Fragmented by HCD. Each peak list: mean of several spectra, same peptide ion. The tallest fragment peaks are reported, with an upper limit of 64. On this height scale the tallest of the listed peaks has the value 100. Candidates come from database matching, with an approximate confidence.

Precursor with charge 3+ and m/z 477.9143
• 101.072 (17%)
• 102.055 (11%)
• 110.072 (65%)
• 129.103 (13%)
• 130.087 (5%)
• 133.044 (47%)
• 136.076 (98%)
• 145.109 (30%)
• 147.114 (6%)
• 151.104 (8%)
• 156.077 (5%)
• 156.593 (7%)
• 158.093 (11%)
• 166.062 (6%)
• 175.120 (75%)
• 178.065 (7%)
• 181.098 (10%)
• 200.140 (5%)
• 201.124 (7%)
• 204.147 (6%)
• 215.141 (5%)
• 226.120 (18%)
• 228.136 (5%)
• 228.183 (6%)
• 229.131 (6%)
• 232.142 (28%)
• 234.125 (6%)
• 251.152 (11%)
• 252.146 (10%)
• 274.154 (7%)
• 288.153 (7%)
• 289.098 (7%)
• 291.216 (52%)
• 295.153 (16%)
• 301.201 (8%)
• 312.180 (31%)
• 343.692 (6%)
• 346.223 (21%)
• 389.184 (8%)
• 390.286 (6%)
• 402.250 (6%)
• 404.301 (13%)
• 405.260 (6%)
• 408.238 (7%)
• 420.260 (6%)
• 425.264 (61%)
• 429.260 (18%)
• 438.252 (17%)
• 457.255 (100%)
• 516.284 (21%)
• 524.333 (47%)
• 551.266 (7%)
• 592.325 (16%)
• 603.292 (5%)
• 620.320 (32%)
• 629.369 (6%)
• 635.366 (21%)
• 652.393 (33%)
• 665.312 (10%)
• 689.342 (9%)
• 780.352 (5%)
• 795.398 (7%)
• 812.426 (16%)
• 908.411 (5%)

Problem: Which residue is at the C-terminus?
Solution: Arginine (R).

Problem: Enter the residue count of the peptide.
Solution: Peptide length = 10 residues.

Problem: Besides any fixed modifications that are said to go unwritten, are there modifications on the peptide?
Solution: The answer is yes: an iTRAQ 4-plex tag on the N-terminus and carbamidomethylation on C5.

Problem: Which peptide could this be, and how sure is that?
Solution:
- [+144.1021]-SPQYC[+57.0215]QVIHR (99%)

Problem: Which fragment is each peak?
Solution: 101.07: Imm-Q | 110.07: Imm-H | 133.04: Imm-C(cam) | 136.08: Imm-Y | 145.11: intact tag | 156.59: y2(2+) | 158.09: y1-NH3 | 175.12: y1 | 200.14: internal QV-CO | 204.15: a1 | 226.12: internal PQ | 228.14: internal QV | 232.14: b1 | 251.15: internal IH | 289.10: internal C[+57.0215]Q | 295.15: y2-NH3 | 301.20: a2 | 312.18: y2 | 389.18: internal PQY | 408.24: y3-NH3 | 425.26: y3 | 429.26: a3 | 457.26: b3 | 524.33: y4 | 592.33: a4 | 603.29: b4-NH3 | 620.32: b4 | 635.37: y5-NH3 | 652.39: y5 | 780.35: b5 | 795.40: y6-NH3 | 812.43: y6 | 908.41: b6

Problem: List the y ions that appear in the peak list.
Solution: y1, y2, y3, y4, y5 and y6.

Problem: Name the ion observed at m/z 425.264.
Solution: At m/z 425.264 the ion is y3, which denotes the last 3 residues (IHR), charge 1+.

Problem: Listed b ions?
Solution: b1, b3, b4, b5 and b6.